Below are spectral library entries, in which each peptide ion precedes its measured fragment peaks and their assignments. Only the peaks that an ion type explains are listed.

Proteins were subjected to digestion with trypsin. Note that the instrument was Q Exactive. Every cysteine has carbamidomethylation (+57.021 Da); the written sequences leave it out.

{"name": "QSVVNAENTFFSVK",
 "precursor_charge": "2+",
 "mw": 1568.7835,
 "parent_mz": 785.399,
 "peaks": [[1156.566, 100, "y(10)"], [216.099, 63, "b(2)"], [776.892, 60, "prec-17^2+"], [1042.517, 58, "y(9)"], [1255.628, 56, "y(11)"], [297.156, 56, "b(3)-18"], [776.387, 33, "prec-18^2+"], [315.167, 33, "b(3)"], [842.431, 27, "y(7)"], [147.113, 25, "y(1)"], [582.283, 22, "b(6)-17"], [971.482, 22, "y(8)"], [120.081, 21, "immonium F"], [333.213, 20, "y(3)"], [480.282, 18, "y(4)"], [198.087, 13, "b(2)-18"]]}
Estimated probability: 0.99

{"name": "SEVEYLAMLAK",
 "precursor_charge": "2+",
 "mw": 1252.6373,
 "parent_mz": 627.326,
 "peaks": [[217.083, 100, "b(2)"], [189.088, 65, "a(2)"], [809.465, 40, "y(7)"], [938.500, 32, "y(8)"], [201.124, 29, "y(2)-17"], [533.313, 26, "y(5)"], [229.119, 22, "EV internal"], [646.396, 21, "y(6)"], [462.273, 10, "y(4)"], [1037.584, 10, "y(9)"], [218.150, 10, "y(2)"], [331.235, 8, "y(3)"], [157.133, 7, "LA-28 internal"], [316.152, 7, "b(3)"], [185.129, 7, "LA internal"]]}
Estimated probability: 0.99

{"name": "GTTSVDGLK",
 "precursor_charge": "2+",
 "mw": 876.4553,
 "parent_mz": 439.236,
 "peaks": [[159.077, 100, "b(2)"], [74.061, 69, "immonium T"], [131.082, 63, "a(2)"], [86.097, 49, "immonium L/I"], [147.113, 46, "y(1)"], [618.346, 43, "y(6)"], [719.393, 41, "y(7)"], [72.082, 38, "immonium V"], [129.103, 32, "y(1)-18"], [531.315, 30, "y(5)"], [317.219, 23, "y(3)"], [432.245, 23, "y(4)"], [242.114, 21, "b(3)-18"], [84.082, 19, "immonium K-17"], [130.086, 19, "y(1)-17"], [141.066, 18, "b(2)-18"], [161.092, 7, "TS-28 internal"], [189.087, 7, "TS internal"], [171.076, 6, "TS-18 internal"], [88.040, 6, "immonium D"], [360.203, 5, "y(7)^2+"], [260.200, 5, "y(2)"], [272.126, 5, "VDG internal"]]}
Estimated probability: 0.99

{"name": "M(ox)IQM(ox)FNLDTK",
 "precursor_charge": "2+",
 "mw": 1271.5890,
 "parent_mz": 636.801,
 "peaks": [[233.132, 100, "a(2)"], [248.161, 52, "y(2)"], [737.387, 20, "y(6)"], [1012.474, 18, "y(8)"], [261.127, 16, "b(2)"], [389.184, 15, "b(3)"], [820.426, 15, "y(7)-64"], [948.485, 15, "y(8)-64"], [884.420, 13, "y(7)"], [590.317, 13, "y(5)"], [363.188, 13, "y(3)"], [476.272, 10, "y(4)"], [325.188, 10, "b(3)-64"], [197.128, 7, "b(2)-64"], [230.150, 4, "y(2)-18"], [262.120, 4, "FN internal"], [343.160, 3, "NLD internal"], [961.443, 3, "b(8)-64"], [295.112, 3, "M(ox)F internal"], [276.100, 3, "QM(ox) internal"], [604.803, 3, "prec-64^2+"], [228.135, 2, "NL internal"]]}
Estimated probability: 0.99